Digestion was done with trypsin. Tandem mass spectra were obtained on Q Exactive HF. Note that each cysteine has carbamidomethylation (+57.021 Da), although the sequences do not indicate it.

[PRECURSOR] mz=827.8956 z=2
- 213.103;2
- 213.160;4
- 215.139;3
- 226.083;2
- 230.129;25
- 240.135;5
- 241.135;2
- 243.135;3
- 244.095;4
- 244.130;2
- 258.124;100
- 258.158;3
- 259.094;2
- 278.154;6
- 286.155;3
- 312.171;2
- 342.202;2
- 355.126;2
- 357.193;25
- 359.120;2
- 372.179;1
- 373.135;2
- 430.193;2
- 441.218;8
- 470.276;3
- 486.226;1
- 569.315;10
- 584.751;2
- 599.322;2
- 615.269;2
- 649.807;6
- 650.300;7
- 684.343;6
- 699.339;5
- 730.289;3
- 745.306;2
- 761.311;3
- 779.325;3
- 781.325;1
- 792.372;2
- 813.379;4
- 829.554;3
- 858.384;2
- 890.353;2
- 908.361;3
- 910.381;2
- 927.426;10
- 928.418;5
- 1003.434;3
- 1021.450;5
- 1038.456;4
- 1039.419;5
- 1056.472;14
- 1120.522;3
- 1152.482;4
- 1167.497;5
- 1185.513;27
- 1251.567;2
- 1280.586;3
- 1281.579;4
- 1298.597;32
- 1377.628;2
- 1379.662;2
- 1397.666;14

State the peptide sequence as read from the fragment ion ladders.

Taking the precursor at m/z 827.8956 with its charge of 2+, we get a neutral mass of 1653.777 Da.

y fragments, read from the C-terminus, starting with one water and one proton (19.018):
y2 278.154: +259.136 = a mass that would fit K + M
y3 441.218: +163.064 = Y
y4 569.315: +128.097 = K
y5 684.343: +115.028 = D
y6 813.379: +129.036 = E
y7 927.426: +114.047 = N
y8 1056.472: +129.046 = E
y9 1185.513: +129.041 = E
y10 1298.597: +113.084 = L/I
y11 1397.666: +99.069 = V
The last y ion falls 257.12 short of MH+, which corresponds to a mass that would fit A + W, or E + K, or E + Q

b series read N-terminus first; origin at a proton (1.007):
b2 258.124: +257.117 = a mass that would fit A + W, or E + Q
b3 357.193: +99.069 = V
b4 470.276: +113.083 = L/I
b5 599.322: +129.046 = E
b? 1377.628: +778.306 = a gap, not read here
Step from the final b ion to the whole peptide (MH+ - H2O): 259.15 = a mass that would fit K + M

These singly charged ions give only part of the sequence: {257.117}VLEENEDKY{259.136}. L stands for leucine or isoleucine, which have the same mass.

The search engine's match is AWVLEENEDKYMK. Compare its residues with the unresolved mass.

257.117 Da is AW, whose residues add up to 257.116.
259.136 Da is MK, whose residues add up to 259.135.
Whole peptide: calculated 1653.771 Da, measured 1653.777.

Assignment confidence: near certain, 99%
Fragment annotation:
int VL 213.160
int LE-CO 215.139
int EN-H2O 226.083
a2 230.129
int LE 243.135
int EN 244.095
int DK 244.130
b2 258.124
int EE 259.094
y2 278.154
int WV 286.155
int VLE 342.202
int EEN-H2O 355.126
b3 357.193
int NED 359.120
int LEE 372.179
int EEN 373.135
y3 441.218
b4 470.276
y4 569.315
y9-NH3^2+ 584.751
b5 599.322
y10^2+ 649.807
y5 684.343
y11^2+ 699.339
y12^2+ 792.372
y6 813.379
y7 927.426
y8-H2O 1038.456
y8 1056.472
y9-H2O 1167.497
y9 1185.513
y10-H2O 1280.586
y10-NH3 1281.579
y10 1298.597
b11 1377.628
y11-H2O 1379.662
y11 1397.666